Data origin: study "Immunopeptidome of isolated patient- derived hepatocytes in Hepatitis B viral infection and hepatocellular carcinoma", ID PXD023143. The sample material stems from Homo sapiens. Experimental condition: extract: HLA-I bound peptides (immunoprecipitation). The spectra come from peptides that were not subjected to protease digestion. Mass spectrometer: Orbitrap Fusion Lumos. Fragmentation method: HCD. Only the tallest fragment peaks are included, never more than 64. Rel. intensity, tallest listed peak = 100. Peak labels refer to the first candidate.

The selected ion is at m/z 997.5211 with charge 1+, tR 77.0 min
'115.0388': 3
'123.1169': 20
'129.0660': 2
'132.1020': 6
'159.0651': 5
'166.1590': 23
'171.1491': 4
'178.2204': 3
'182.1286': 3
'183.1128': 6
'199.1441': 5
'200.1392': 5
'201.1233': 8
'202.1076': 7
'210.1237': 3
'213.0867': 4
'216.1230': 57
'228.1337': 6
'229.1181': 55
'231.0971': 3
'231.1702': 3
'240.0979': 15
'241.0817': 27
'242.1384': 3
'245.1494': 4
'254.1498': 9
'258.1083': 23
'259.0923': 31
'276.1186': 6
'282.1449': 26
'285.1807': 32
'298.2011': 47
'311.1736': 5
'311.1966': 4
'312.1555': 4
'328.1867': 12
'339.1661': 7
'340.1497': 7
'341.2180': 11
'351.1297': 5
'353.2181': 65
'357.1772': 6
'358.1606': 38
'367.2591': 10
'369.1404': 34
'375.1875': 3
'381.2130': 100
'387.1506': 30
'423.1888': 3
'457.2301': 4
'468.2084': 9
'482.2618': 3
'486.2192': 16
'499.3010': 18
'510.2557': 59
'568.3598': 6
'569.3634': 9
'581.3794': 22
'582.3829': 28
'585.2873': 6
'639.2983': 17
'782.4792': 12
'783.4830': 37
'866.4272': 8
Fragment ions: 132.1020 is y_1+; 231.1702 is y_2+; 282.1449 is b_3+; 381.2130 is b_4+; 510.2557 is b_5+; 639.2983 is b_6+; 866.4272 is b_8+; 341.2180 is y_3-H2O+; 254.1498 is a_3+; 353.2181 is a_4+; 482.2618 is a_5+; 328.1867 is internal VVE; 339.1661 is internal EQV-H2O; 340.1497 is internal VEE-H2O; 357.1772 is internal EQV; 358.1606 is internal VEE; 369.1404 is internal EEQ-H2O; 387.1506 is internal EEQ; 457.2301 is internal VVEE; 486.2192 is internal VEEQ
Peptide: (-17.03)-QAVVEEQVL (prob. 99%)
Molecular formula: C44H72N10O16
Intensity explained: 44%
From protein: Band 4.1-like protein 2 (EPB41L2, O43491)
Protein's organism: Homo sapiens